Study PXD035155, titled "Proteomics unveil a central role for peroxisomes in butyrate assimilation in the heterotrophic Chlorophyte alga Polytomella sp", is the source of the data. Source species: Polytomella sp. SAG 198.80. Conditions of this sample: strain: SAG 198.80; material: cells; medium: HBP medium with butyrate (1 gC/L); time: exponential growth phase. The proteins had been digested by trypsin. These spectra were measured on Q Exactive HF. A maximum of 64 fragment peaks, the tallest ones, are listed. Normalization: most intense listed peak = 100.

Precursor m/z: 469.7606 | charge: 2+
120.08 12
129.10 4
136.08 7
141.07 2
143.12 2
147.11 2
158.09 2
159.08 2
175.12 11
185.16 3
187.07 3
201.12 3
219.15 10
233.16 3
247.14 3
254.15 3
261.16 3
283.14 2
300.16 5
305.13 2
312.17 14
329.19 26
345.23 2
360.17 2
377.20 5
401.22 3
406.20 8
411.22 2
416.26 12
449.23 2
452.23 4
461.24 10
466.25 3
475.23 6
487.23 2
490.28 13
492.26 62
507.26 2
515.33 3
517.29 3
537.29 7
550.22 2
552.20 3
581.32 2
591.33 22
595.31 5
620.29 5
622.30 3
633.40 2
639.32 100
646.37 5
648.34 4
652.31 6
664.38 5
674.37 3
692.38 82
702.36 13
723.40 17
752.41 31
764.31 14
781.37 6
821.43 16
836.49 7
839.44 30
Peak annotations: 175.12 (y1); 377.20 (y3); 490.28 (y4); 591.33 (y5); 692.38 (y6); 839.44 (y7); 247.14 (b2); 158.09 (y1-NH3); 360.17 (y3-NH3); 674.37 (y6-H2O); 821.43 (y7-H2O); 411.22 (y7-H2O^2+); 219.15 (a2); 120.08 (imm F)
Candidates, best first:
* VFTTLAMR (confidence 99%)
Chemical formula: C42H71N11O11S; Error: +1.2 ppm; Intensity explained: 32%; Cleavages seen: 6 of 7; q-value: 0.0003; Protein: 50S ribosomal protein L17 (PPAR00522_LOCUS12976, A0A7S0V9G9); Observed mass: 937.507 Da